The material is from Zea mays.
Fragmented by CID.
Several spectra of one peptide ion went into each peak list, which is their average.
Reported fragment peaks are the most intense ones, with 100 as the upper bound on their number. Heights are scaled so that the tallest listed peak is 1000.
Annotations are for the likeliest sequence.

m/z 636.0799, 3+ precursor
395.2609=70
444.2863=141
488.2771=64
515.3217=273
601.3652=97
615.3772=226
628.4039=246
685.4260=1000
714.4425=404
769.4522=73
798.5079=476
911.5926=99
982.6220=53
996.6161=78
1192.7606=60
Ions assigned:
y4: 444.2863
y5 +A: 515.3217
y6 +L: 628.4039
y7 +G: 685.4260
y8 +L: 798.5079
y9 +I: 911.5926
y10 +A: 982.6220
y12 +PL: 1192.7606
b5: 615.3772
b6 +V: 714.4425
int(PLAI): 395.2609
int(QFLV): 488.2771
What it could be:
1) ILQFLVPLAILGLAVAVR [0.99]
PTMs: none | Calculated mass: 1905.2179 Da | Intensity explained: 93% | Backbone bonds with an ion: 9 of 17